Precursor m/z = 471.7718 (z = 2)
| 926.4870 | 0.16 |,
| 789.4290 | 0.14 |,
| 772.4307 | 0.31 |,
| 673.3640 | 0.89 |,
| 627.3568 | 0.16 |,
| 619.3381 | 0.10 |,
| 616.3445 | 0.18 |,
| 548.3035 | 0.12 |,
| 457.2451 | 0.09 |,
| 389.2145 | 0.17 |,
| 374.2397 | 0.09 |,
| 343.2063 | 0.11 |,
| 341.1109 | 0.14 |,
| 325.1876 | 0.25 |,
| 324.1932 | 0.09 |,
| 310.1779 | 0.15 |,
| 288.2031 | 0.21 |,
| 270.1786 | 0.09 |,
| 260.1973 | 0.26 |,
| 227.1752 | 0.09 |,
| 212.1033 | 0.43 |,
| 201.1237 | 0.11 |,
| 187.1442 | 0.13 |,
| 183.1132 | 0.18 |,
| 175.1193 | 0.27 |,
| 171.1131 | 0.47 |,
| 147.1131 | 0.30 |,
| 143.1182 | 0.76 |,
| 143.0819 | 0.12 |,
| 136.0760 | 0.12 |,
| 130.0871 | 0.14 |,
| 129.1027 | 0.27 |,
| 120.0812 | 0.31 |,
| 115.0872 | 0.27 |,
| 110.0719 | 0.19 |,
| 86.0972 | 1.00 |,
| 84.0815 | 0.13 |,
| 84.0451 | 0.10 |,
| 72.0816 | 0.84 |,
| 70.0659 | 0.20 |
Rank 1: GLVGNIVS[Formyl]R [probable, 85%]
Modified residues: formylation on S8 | Theoretical neutral mass: 941.5294 Da | Precursor mass error: -0.4 ppm | Intensity explained: 49% | Stretches of unproven order: G1-L2, N5-I6, V7-S8
Fragment matches:
72.0816 → Imm-V
86.0972 → Imm-L/I
143.1182 → a2
171.1131 → b2
175.1193 → y1
270.1786 → b3
389.2145 → y3
616.3445 → y5
673.3640 → y6
772.4307 → y7

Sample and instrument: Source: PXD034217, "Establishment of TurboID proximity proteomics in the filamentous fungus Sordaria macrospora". The sample comes from Sordaria macrospora. Experimental condition: material: mycelium; medium: Sordaria Westergaard's medium with 50 nM biotin and 40 mg/L arginine; time: 4 days growth; treatment: biotin boost 10 µM, 30 min; extract: biotin affinity purification (Strep-Tactin). Proteolytic enzyme: trypsin. The instrument used was Q Exactive HF. Fragments with a clear isotope pattern were recalculated as singly charged ions.